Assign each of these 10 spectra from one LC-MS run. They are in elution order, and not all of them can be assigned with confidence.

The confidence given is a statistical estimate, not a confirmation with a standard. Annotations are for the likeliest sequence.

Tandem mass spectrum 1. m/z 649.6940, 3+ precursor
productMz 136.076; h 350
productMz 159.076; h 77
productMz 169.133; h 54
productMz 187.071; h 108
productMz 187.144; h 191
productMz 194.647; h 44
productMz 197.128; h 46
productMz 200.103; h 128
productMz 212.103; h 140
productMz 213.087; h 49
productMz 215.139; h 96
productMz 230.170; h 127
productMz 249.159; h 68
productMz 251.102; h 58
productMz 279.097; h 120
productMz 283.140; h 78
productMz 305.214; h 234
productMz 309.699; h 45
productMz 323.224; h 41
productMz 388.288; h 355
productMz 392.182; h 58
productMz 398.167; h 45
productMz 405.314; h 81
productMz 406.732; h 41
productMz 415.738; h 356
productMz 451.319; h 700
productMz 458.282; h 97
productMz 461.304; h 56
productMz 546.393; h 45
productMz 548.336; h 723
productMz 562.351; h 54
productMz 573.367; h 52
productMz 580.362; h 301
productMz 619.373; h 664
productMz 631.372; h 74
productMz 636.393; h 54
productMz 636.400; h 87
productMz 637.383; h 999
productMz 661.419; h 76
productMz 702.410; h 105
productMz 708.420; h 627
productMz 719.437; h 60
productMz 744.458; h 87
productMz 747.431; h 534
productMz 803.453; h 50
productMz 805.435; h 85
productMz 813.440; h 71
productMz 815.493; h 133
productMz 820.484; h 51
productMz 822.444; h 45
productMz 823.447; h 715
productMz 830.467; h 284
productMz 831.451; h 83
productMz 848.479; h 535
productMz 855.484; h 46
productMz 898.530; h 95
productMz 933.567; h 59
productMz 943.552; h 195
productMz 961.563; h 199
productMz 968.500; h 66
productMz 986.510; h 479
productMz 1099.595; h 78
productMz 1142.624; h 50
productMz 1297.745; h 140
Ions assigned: y1 +K(+304.21) 451.319, y2 +E 580.362, y3 +G 637.383, y4 +A 708.420, y5 +D 823.447, y6 +Y 986.510, y7 +L 1099.595, b2 +K(+304.21)D 548.336, b3 +A 619.373, b4 +Q 747.431, b5 +T 848.479, b6 +L 961.563, y2-H2O 562.351, y5-H2O 805.435, y6-H2O 968.500, b5-H2O 830.467, b5-NH3 831.451, b5-H2O²⁺ 415.738, b6-H2O 943.552, a1 405.314, a4 719.437, a5 820.484, a6 933.567, internal DA-CO 159.076, internal DA 187.071, internal TL-CO 187.144, internal TL-H2O 197.128, internal AQ 200.103, internal TL 215.139, internal YD-CO 251.102, internal YD 279.097, internal LYD 392.182, immonium Y 136.076, cleaved tag 305.214
Top candidate: K(+304.21)DAQTLYDAGEK(+304.21)
P(correct): 95%
Modified residues: a TMTpro tag on K1 and a TMTpro tag on K12; Monoisotopic mass: 1946.0606 Da; Share of listed intensity explained: 79%; Cleavages seen: 10 of 11; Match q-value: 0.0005; Order not shown by the fragments: K1-D2

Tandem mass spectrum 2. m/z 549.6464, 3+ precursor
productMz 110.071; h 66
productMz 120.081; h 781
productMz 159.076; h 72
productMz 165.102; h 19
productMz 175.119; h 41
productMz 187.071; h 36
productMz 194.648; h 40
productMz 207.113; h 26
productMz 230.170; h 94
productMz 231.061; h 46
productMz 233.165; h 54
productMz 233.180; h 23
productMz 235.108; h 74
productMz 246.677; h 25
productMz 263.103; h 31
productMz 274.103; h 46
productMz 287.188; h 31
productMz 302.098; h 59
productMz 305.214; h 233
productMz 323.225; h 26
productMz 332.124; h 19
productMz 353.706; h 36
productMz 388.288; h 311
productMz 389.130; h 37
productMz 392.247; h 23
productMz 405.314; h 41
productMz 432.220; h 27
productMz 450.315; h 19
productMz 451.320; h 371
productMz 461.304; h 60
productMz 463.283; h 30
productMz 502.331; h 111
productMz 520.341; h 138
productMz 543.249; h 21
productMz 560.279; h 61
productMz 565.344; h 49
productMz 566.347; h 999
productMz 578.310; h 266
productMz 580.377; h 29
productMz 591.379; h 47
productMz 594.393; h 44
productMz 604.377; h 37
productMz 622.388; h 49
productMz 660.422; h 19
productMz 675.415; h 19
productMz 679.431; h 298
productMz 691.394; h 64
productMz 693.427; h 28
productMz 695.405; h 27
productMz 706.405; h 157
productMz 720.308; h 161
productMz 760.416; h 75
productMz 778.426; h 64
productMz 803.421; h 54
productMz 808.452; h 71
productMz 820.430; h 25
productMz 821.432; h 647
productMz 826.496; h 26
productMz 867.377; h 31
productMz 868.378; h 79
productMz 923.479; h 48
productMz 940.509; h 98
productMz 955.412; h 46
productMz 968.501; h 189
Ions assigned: y1 +K(+304.21) 451.320, y2 +D 566.347, y3 +I 679.431, y4 +F 826.496, b2 +K(+304.21)S 520.341, b3 +A 591.379, b4 +D 706.405, b4²⁺ 353.706, b5 +D 821.432, b6 +F 968.501, b2-H2O 502.331, b3-H2O²⁺ 287.188, b5-H2O 803.421, a1 405.314, a6 940.509, internal SA 159.076, internal AD 187.071, internal DD 231.061, internal DF-CO 235.108, internal DF 263.103, internal SAD 274.103, internal ADD 302.098, internal SADD 389.130, immonium F 120.081, cleaved tag 305.214
Top candidate: K(+304.21)SADDFIDK(+304.21)
P(correct): 95%
Modified residues: a TMTpro tag on K1 and a TMTpro tag on K9; Monoisotopic mass: 1645.9172 Da; Share of listed intensity explained: 68%; Cleavages seen: 7 of 8; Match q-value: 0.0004; Order not shown by the fragments: K1-S2

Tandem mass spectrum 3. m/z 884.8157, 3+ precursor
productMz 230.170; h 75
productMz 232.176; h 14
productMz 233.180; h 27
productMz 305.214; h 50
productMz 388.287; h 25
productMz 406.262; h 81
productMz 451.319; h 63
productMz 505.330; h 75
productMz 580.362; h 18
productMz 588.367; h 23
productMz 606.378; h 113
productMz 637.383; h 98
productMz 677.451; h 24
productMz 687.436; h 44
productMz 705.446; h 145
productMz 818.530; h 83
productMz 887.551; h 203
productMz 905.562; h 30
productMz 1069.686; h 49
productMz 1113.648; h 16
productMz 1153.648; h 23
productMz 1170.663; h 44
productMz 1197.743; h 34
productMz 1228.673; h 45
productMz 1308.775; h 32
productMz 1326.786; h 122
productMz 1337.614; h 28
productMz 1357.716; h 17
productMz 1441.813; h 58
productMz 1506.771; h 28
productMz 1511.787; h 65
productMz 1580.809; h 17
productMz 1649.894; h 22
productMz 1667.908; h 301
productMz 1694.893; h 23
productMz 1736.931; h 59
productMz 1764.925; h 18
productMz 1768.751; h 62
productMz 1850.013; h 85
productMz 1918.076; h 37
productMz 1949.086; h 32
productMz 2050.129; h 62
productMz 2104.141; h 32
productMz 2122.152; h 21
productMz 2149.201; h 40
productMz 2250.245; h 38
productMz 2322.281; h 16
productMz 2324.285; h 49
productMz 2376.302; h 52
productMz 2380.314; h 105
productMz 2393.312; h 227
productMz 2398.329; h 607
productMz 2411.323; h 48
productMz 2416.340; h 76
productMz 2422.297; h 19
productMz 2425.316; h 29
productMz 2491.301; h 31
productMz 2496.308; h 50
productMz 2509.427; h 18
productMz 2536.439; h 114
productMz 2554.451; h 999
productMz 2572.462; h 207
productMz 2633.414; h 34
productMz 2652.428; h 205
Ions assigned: y1 +K(+304.21) 451.319, y2 +E 580.362, y3 +G 637.383, y4 +K(+304.21) 1069.686, y5 +Q 1197.743, y6 +E 1326.786, y7 +D 1441.813, y9 +PE 1667.908, b1 +(+304.21)-T 406.262, b2 +V 505.330, b3 +T 606.378, b4 +V 705.446, b5 +I 818.530, y6-H2O 1308.775, y9-H2O 1649.894, y10-H3PO4 1736.931, y11-H3PO4 1850.013, y12-H3PO4 1949.086, y13-H3PO4 2050.129, y14-H3PO4 2149.201, b3-H2O 588.367, b4-H2O 687.436, b6-H3PO4 887.551, b8-H3PO4 1113.648, b9-H3PO4 1228.673, b10-H3PO4 1357.716, b12-H3PO4 1918.076, b14-H3PO4 2104.141, a4 677.451, p 2652.428, cleaved tag 305.214
Top candidate: (+304.21)-TVTVIS(+79.97)PEDEQK(+304.21)GEK(+304.21)
P(correct): 98%
Modified residues: a TMTpro tag on the N-terminus, phosphorylation on S6, a TMTpro tag on K12 and a TMTpro tag on K15; Monoisotopic mass: 2651.4241 Da; Share of listed intensity explained: 41%; Cleavages seen: 13 of 14; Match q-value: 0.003; Order not shown by the fragments: P7-E8

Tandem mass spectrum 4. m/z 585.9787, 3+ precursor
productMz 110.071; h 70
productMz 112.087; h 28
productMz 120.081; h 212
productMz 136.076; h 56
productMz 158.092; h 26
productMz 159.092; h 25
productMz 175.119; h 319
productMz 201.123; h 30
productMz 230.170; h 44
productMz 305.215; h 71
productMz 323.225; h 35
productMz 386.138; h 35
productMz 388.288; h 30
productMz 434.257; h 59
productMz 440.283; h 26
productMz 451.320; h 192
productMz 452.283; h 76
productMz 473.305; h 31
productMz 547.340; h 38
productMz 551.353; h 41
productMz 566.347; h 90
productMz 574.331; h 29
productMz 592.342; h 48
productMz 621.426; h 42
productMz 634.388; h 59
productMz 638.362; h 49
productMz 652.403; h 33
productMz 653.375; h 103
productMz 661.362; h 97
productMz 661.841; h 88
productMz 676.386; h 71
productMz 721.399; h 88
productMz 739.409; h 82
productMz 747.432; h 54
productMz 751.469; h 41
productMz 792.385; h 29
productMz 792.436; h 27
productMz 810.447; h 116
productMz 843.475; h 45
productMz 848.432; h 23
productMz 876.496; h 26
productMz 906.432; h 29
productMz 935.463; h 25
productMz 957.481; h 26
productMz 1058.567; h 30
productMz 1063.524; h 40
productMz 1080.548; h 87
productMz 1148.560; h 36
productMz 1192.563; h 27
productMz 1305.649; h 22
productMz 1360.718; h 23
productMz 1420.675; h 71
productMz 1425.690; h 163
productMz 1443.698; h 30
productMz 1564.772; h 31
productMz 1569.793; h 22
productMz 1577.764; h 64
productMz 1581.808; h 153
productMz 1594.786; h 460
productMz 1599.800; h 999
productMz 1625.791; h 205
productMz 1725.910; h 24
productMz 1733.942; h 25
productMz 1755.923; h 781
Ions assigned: no assignments
Top candidate: none found

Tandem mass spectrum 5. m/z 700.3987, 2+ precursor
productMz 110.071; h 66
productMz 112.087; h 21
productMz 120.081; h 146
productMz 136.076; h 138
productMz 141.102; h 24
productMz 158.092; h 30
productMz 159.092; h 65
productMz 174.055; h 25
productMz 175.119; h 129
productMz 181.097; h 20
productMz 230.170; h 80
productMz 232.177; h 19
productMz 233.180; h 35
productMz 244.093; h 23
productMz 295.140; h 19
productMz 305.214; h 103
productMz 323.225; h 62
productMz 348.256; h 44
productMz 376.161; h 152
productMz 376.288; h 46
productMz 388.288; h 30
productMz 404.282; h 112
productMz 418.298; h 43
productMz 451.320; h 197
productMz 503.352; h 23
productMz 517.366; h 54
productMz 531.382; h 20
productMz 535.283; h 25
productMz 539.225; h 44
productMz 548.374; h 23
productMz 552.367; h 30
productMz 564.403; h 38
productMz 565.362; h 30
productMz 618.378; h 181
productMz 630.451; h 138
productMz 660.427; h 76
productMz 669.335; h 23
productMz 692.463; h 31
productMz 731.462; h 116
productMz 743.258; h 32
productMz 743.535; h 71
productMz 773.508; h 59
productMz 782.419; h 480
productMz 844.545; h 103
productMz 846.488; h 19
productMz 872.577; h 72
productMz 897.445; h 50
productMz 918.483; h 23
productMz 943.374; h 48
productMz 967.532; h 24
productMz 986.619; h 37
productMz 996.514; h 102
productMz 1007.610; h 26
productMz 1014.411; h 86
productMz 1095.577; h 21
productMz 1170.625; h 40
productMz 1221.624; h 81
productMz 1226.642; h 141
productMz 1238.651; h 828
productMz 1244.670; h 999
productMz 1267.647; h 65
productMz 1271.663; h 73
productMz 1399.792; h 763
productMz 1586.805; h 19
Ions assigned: y1 +R 175.119, y4 +LYW(+31.99) 669.335, y5 +L 782.419, y6 +D 897.445, y7 +V 996.514, b1 +(+304.21)-V 404.282, b2 +V 503.352, b3 +D 618.378, b4 +L 731.462, b5 +L 844.545, b6 +Y 1007.610, y1-NH3 158.092, y2-NH3 376.161, y3-NH3 539.225, a1 376.288, p 1399.792, immonium R-NH3 112.087, immonium Y 136.076, immonium W 159.092, cleaved tag 305.214
Top candidate: (+304.21)-VVDLLYW(+31.99)R
P(correct): 90%
Modified residues: a TMTpro tag on the N-terminus and dioxidation on W7; Monoisotopic mass: 1398.7832 Da; Share of listed intensity explained: 40%; Cleavages seen: 7 of 7; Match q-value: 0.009; Order not shown by the fragments: none

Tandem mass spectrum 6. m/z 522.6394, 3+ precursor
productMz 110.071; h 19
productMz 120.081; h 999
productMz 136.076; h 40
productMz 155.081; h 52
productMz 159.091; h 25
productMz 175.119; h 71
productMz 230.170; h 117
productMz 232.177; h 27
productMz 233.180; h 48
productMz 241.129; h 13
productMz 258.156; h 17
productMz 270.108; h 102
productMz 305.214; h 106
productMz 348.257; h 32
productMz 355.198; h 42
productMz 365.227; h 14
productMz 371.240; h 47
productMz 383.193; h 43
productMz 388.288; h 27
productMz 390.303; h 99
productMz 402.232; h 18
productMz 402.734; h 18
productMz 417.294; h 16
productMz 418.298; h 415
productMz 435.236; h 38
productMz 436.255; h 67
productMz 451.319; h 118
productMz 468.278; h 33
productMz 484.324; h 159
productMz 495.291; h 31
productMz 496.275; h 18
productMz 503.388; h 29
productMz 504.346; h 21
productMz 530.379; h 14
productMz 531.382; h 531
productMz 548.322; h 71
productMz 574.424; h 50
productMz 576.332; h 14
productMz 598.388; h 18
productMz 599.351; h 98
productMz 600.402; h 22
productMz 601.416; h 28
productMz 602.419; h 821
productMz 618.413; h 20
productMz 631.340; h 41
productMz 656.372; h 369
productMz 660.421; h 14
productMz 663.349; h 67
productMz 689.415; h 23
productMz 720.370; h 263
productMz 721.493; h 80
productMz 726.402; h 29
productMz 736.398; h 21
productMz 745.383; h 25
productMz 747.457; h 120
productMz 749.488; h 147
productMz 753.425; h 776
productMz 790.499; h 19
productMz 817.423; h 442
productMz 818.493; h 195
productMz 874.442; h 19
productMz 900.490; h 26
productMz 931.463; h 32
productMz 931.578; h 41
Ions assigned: y1 +R 175.119, y3 +LM(+15.99) 435.236, y4 +I 548.322, y5 +D 663.349, y6 +G 720.370, y7 +P 817.423, b1 +(+304.21)-L 418.298, b2 +I 531.382, b3 +A 602.419, b4 +F 749.488, y2-CH4SO 258.156, y3-CH4SO 371.240, y4-CH4SO 484.324, y5-CH4SO 599.351, y6-CH4SO 656.372, y7-CH4SO 753.425, y8-CH4SO 900.490, a1 390.303, a2 503.388, a3 574.424, a4 721.493, internal PG 155.081, internal PGD 270.108, internal PGDI 383.193, internal PGDIL 496.275, immonium F 120.081, cleaved tag 305.214
Top candidate: (+304.21)-LIAFPGDILM(+15.99)R
P(correct): 99%
Modified residues: a TMTpro tag on the N-terminus and oxidation on M10; Monoisotopic mass: 1564.8972 Da; Share of listed intensity explained: 81%; Cleavages seen: 9 of 10; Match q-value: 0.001; Peptide ends: one end was not made by the enzyme; Order not shown by the fragments: L9-M10

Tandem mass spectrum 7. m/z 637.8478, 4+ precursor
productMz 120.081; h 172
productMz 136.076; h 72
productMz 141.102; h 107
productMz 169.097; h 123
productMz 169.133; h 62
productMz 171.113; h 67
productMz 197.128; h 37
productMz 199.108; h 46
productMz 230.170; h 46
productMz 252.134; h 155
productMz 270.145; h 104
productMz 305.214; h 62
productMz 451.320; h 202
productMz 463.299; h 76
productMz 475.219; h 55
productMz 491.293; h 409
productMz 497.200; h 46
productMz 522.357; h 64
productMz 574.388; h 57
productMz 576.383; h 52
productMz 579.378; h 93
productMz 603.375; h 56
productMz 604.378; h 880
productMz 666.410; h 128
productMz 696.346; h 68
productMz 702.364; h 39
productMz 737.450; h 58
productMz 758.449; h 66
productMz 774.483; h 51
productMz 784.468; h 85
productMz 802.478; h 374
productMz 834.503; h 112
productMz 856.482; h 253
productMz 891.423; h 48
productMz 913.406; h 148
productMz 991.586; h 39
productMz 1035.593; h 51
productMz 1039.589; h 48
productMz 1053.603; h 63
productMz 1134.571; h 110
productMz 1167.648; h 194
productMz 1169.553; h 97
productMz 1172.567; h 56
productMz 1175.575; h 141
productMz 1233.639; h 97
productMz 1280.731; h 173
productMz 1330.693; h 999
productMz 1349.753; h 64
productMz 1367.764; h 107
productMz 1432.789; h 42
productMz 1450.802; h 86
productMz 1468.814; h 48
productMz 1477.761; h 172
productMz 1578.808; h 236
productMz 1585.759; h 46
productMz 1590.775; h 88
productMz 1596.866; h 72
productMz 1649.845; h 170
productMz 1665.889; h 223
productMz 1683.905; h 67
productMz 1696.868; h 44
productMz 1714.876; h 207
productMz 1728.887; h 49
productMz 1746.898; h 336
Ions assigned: y1 +K(+304.21) 451.320, y2 +A 522.357, y3 +G 579.378, y4 +S 666.410, y5 +A 737.450, y6 +P 834.503, y8 +YD(+21.98) 1134.571, y9 +V 1233.639, y10 +P 1330.693, y11 +F 1477.761, y12 +T 1578.808, y13 +A 1649.845, y14 +P 1746.898, b1 +(+304.21)-W 491.293, b2 +L 604.378, b4 +PT 802.478, b12 1714.876, y14-H2O 1728.887, b4-H2O 784.468, b7-H2O 1053.603, b12-H2O 1696.868, a1 463.299, a2 576.383, a4 774.483, internal PA-CO 141.102, internal PA 169.097, internal PV-CO 169.133, internal PT-CO 171.113, internal PV 197.128, internal PT 199.108, internal TPA-H2O 252.134, internal TPA 270.145, internal PVYD(+21.98) 497.200, immonium F 120.081, immonium Y 136.076, cleaved tag 305.214
Top candidate: (+304.21)-WLPTPATFPVYDPASGAK(+304.21), carrying a sodium ion in place of a proton (+21.982 Da) at an undetermined site
P(correct): 90%

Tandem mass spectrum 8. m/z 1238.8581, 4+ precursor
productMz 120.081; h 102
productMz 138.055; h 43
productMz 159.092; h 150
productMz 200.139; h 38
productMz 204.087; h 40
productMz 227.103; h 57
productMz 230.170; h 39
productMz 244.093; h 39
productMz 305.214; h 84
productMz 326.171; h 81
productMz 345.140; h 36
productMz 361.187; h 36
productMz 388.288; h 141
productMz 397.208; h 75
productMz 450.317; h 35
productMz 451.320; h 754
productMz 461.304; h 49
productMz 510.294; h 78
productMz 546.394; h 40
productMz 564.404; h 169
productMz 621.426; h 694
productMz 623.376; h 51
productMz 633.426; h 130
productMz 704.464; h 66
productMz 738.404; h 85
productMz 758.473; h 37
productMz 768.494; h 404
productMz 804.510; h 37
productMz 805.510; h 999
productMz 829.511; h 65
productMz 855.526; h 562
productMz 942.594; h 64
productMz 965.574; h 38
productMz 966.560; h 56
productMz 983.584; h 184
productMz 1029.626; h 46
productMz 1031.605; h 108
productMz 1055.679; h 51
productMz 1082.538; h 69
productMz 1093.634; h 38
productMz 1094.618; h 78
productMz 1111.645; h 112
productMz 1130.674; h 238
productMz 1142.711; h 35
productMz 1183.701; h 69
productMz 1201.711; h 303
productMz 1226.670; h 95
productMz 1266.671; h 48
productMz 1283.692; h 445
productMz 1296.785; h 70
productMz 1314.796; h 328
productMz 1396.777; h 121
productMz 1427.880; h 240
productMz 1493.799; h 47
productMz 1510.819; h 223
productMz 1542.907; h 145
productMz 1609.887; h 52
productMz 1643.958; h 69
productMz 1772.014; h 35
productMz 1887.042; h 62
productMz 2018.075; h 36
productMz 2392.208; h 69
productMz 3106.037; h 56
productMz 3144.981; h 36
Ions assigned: y1 +K(+304.21) 451.320, y2 +I 564.404, y3 +G 621.426, y4 +F 768.494, y5 +S 855.526, y6 +Q 983.584, y7 +Q 1111.645, y8 +D 1226.670, y9 +G 1283.692, y10 +L 1396.777, y11 +N 1510.819, y12 +V 1609.887, b5 805.510, b7 +PE 1031.605, b8 +V 1130.674, b9 +A 1201.711, b10 +L 1314.796, b11 +L 1427.880, b12 +D 1542.907, b13 +T 1643.958, b14 +Q 1772.014, b15 +D 1887.042, b16 +M 2018.075, b19 +ENM 2392.208, y2-H2O 546.394, y6-H2O 965.574, y6-NH3 966.560, y7-H2O 1093.634, y7-NH3 1094.618, y9-NH3 1266.671, y11-NH3 1493.799, b9-H2O 1183.701, b10-H2O 1296.785, internal PE 227.103, internal QD 244.093, internal PEV 326.171, internal DTQ 345.140, internal FVN 361.187, internal PEVA 397.208, internal PEVAL 510.294, internal PEVALL 623.376, internal SIK(+304.21) 633.426, internal ASIK(+304.21) 704.464, internal K(+304.21)PEV 758.473, immonium F 120.081, immonium W 159.092, cleaved tag 305.214
Top candidate: TASIK(+304.21)PEVALLDTQDMENMSDDDGWEFVNLGDQQSFGIK(+304.21)
P(correct): 99%
Modified residues: a TMTpro tag on K5 and a TMTpro tag on K39; Monoisotopic mass: 4951.4029 Da; Share of listed intensity explained: 90%; Cleavages seen: 24 of 38; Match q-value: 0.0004; Order not shown by the fragments: T1-K5, P6-E7, E17-M19, S20-F27

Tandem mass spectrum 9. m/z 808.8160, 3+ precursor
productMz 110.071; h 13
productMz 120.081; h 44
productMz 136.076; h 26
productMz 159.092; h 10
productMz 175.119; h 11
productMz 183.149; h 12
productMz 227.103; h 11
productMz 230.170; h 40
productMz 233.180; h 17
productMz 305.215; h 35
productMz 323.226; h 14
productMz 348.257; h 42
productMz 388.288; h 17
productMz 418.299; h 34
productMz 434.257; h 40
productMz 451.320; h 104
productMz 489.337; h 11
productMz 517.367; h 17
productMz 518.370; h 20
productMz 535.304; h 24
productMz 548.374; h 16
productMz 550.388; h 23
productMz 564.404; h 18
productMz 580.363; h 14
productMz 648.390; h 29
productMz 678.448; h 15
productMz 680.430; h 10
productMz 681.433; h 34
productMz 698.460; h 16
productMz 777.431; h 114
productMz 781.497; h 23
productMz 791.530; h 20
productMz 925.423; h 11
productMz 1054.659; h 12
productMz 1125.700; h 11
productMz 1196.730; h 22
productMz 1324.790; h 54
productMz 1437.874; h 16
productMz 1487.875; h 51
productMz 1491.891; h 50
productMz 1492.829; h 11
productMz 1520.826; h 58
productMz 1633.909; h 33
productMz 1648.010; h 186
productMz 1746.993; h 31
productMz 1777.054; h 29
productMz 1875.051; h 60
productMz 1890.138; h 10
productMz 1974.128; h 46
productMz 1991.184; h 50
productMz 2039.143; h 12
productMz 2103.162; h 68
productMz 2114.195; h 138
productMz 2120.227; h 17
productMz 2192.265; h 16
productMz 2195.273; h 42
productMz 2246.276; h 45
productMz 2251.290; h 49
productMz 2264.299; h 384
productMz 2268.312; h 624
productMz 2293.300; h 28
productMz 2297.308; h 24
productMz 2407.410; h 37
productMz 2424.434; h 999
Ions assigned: no assignments
Top candidate: no reliable match

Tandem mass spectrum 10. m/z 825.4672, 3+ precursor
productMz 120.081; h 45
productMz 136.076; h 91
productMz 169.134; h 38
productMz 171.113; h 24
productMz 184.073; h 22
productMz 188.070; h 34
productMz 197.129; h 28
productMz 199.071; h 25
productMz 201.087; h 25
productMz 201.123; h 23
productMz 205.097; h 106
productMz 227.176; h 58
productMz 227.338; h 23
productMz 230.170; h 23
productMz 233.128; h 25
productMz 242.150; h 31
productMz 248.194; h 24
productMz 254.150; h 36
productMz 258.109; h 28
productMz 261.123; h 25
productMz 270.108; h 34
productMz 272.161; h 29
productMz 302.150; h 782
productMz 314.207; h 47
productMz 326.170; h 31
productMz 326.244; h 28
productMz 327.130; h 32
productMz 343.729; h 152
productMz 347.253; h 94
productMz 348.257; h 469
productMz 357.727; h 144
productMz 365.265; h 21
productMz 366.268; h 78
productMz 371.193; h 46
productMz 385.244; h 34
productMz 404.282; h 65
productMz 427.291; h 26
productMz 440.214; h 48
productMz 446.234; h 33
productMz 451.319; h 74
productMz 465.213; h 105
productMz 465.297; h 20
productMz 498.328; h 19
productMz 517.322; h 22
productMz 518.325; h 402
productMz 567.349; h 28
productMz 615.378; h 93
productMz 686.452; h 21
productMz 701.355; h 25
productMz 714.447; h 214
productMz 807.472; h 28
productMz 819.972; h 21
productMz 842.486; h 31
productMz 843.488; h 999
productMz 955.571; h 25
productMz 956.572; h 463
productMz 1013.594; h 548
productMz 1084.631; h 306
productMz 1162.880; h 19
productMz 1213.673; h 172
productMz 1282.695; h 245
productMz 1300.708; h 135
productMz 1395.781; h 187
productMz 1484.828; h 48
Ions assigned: y1 +W 205.097, y2 +P 302.150, y3 +Y 465.213, b1 +(+304.21)-V 404.282, b2 +N 518.325, b3 +P 615.378, b4 +V 714.447, b5 +E 843.488, b6 +I 956.572, b7 +G 1013.594, b8 +A 1084.631, b9 +E 1213.673, b10 +S 1300.708, b12 +LA 1484.828, b10-H2O 1282.695, b11-H2O 1395.781, a4 686.452, internal PV-CO 169.134, internal IG 171.113, internal PV 197.129, internal AE 201.087, internal SL 201.123, internal LL 227.176, internal YP-CO 233.128, internal IGA 242.150, internal SLA-H2O 254.150, internal GAE 258.109, internal YP 261.123, internal SLA 272.161, internal SLL 314.207, internal PVE 326.170, internal LIV 326.244, internal EIGA 371.193, internal LASL 385.244, internal SLLI 427.291, internal NPVE 440.214, immonium Y 136.076
Top candidate: (+304.21)-VNPVEIGAESLASLLIVYPW
P(correct): 99%
Modified residues: a TMTpro tag on the N-terminus; Monoisotopic mass: 2473.3793 Da; Share of listed intensity explained: 78%; Cleavages seen: 14 of 19; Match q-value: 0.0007; Peptide ends: one end was not made by the enzyme; Order not shown by the fragments: L11-A12, S13-V17

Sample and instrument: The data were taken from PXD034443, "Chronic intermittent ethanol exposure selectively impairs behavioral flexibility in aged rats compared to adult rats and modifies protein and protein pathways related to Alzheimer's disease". Sample from Rattus norvegicus. Conditions of this sample: material: hippocampus; time: young adult (8 weeks old at start); tmt mix: ethanol gavage and water gavage rats; fraction: 18. Digestion enzyme: trypsin. The spectra were recorded on Q Exactive HF.